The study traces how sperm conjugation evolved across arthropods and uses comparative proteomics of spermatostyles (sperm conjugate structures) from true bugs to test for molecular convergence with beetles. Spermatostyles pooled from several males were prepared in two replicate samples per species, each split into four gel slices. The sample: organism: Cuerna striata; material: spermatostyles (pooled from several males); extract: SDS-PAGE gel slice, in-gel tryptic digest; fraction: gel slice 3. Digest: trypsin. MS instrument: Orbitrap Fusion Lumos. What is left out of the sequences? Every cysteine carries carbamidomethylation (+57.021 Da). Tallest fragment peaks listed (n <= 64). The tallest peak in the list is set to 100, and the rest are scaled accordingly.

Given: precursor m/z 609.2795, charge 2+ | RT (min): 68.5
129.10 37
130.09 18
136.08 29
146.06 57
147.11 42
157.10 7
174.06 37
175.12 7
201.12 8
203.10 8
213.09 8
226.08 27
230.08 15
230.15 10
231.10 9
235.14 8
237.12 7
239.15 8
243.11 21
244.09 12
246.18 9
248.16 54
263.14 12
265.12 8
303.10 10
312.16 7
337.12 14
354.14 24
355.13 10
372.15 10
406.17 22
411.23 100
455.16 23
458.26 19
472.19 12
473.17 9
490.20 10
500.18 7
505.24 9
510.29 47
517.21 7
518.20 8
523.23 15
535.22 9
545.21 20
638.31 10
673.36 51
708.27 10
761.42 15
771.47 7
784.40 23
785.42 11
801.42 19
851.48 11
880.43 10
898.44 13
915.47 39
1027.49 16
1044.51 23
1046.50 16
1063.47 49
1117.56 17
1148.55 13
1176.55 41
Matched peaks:
129.10  y1-H2O
130.09  y1-NH3
136.08  Imm-Y
146.06  a1
147.11  y1
174.06  b1
226.08  int EN-H2O
230.15  y2-H2O
235.14  int YV-CO
237.12  int YT-CO
243.11  int NQ
244.09  int EN
248.16  y2
263.14  int YV
265.12  int YT
303.10  b2
354.14  int ENQ-H2O
372.15  int ENQ
406.17  int NQY
411.23  y3
505.24  int NQYV
510.29  y4
517.21  a4
535.22  int ENQY
545.21  b4
673.36  y5
708.27  b5
784.40  y6-NH3
801.42  y6
898.44  y7-NH3
915.47  y7
1027.49  y8-NH3
1044.51  y8
Candidate sequences:
  (ac)-MENQYVYTK, secure
Molecular formula: C54H80N12O18S
Theoretical neutral mass: 1216.5434 Da
Error: +0.8 ppm
Intensity explained: 67%
Cleavages seen: 8 of 8
Precursor neutral mass: 1216.544 Da